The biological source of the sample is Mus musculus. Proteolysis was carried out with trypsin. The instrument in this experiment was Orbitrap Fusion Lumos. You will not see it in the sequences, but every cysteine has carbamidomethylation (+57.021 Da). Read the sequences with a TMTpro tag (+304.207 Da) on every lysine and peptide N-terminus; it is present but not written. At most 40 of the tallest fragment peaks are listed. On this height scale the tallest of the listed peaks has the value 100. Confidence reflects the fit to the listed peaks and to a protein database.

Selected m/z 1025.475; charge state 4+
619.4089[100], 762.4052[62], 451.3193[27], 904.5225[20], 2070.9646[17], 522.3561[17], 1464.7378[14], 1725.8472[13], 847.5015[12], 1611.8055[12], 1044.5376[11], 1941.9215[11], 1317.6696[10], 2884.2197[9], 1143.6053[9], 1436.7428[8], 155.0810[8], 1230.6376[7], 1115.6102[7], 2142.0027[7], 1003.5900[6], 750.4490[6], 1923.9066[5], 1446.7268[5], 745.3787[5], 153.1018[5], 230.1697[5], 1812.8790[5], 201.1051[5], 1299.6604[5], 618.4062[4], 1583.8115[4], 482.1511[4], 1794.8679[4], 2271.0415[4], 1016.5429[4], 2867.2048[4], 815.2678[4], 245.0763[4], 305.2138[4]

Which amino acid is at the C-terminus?
Lysine, i.e. K.

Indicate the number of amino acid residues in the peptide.
It has 32 residues.

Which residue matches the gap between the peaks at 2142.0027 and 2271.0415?
Gap 129.0388: glutamate (E), residue mass 129.0426.

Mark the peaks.
155.0810 int. PG | 245.0763 int. ED | 305.2138 cleaved tag | 451.3193 y_1 | 522.3561 y_2 | 619.4089 y_3 | 745.3787 b_4-NH3 | 750.4490 y_4 | 762.4052 b_4 | 847.5015 y_5 | 904.5225 y_6 | 1003.5900 y_7 | 1016.5429 a_7 | 1044.5376 b_7 | 1115.6102 a_8 | 1143.6053 b_8 | 1230.6376 b_9 | 1299.6604 b_10-H2O | 1317.6696 b_10 | 1436.7428 a_11 | 1446.7268 b_11-H2O | 1464.7378 b_11 | 1583.8115 a_12 | 1611.8055 b_12 | 1725.8472 b_13 | 1794.8679 b_14-H2O | 1812.8790 b_14 | 1923.9066 b_15-H2O | 1941.9215 b_15 | 2070.9646 b_16 | 2142.0027 b_17 | 2271.0415 b_18

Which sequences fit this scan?
GREDPGQVSSFFNSEEAES(+79.97)GEDEDIVGPMPAK - 0.99

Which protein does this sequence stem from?
GPALPP motifs-containing protein 1 (Gpalpp1, Q69ZC8), residues 128 to 159.

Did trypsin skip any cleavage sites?
1, namely after R2.

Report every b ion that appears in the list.
b4, b7, b8, b9, b10, b11, b12, b13, b14, b15, b16, b17 and b18.

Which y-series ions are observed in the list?
y1, y2, y3, y4, y5, y6 and y7.